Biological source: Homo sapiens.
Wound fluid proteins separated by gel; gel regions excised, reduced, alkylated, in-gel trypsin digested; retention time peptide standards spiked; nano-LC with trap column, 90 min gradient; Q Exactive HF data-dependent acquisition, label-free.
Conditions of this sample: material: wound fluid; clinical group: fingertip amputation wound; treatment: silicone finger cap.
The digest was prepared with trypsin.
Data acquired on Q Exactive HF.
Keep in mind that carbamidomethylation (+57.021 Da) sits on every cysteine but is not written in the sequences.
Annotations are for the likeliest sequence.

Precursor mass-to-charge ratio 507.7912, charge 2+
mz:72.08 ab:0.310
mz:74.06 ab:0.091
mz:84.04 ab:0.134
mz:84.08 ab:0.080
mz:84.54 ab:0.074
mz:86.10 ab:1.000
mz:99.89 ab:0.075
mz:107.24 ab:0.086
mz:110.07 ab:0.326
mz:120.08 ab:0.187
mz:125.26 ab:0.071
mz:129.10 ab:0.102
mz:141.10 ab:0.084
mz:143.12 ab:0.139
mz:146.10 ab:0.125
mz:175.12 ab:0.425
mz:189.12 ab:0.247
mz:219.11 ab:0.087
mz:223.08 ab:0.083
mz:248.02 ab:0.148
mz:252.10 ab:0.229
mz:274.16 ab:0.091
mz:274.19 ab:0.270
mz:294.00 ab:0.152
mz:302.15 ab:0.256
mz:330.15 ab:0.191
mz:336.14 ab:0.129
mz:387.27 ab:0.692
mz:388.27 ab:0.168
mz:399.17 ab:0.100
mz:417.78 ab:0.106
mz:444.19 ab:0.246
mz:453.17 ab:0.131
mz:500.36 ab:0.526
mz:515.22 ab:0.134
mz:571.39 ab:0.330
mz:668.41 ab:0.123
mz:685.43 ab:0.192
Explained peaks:
- y1, 175.12
- y4, 500.36
- y5, 571.39
- y6, 685.43
- b2, 330.15
- b3, 444.19
- b4, 515.22
- y6-NH3, 668.41
- a2, 302.15
- imm. V, 72.08
- imm. T, 74.06
- imm. L/I, 86.10
Possible identities:
1. [+42.0106]-TWNAVLLR | 0.90
Modified residues: acetylation on the N-terminus
Formula: C47H75N13O12
Precursor mass error: +2.0 ppm
Bond coverage: 4 of 7
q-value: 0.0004
From protein: UDP-glucose 4-epimerase (GALE, Q14376)
Protein's organism: Homo sapiens